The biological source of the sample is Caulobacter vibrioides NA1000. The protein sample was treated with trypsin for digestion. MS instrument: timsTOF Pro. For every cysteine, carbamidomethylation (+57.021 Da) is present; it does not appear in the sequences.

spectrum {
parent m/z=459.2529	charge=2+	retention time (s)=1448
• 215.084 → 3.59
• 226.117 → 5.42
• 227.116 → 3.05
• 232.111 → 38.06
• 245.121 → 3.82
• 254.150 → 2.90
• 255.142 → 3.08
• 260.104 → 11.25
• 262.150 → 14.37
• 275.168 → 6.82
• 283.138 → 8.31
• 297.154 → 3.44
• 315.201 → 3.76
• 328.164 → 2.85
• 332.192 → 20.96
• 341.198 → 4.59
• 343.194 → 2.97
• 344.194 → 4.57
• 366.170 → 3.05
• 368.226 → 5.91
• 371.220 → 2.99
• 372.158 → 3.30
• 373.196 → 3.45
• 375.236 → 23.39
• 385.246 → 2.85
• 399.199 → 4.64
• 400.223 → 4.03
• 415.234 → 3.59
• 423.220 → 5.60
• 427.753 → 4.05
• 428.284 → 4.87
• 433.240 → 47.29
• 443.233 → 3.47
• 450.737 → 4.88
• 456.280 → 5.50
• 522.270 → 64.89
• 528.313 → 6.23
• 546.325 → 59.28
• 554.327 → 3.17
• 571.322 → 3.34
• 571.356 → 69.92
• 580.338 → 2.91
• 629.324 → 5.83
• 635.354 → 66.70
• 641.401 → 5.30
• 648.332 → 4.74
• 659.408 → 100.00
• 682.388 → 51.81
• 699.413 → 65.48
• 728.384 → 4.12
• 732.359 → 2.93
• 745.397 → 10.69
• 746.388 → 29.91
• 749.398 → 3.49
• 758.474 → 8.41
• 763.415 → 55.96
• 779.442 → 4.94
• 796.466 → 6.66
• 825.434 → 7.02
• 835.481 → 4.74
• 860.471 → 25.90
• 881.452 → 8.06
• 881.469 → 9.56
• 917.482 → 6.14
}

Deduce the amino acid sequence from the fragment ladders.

The 2+ precursor ion, m/z 459.2529, has neutral mass 916.491 Da.

y fragments, read from the C-terminus, starting with one water and one proton (19.018):
y2 262.150: +243.132 = possibly D + K, or R + S (order not shown)
y3 375.236: +113.086 = L/I
y4 522.270: +147.034 = M(+15.99)
y5 635.354: +113.084 = L/I
y6 763.415: +128.061 = Q
y7 860.471: +97.056 = P
Last y -> MH+ (whole peptide): 57.03 = G

Sequence with mass gaps: GPQLM(+15.99)L(243.132 Da). Read L as L or I.

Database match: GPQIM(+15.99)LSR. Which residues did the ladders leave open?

SR weighs 243.133, for the gap of 243.132.
Total: 916.480 Da calculated, 916.491 Da from the precursor.

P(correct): 90%
Assigned peaks:
y2	262.150
y3	375.236
y4	522.270
y5	635.354
y6	763.415
y7	860.471
b3	283.138
y2-NH3	245.121
y5-CH4SO	571.356
y6-CH4SO	699.413
y6-H2O	745.397
y6-NH3	746.388
y7-CH4SO	796.466
a3	255.142
precursor-NH3^2	450.737
precursor	917.482
Likely co-fragmented peptide: CVILTGAGK (2+), giving b2 260.104, y4 332.192, y5 433.240, y6 546.325, y7 659.408, y8 758.474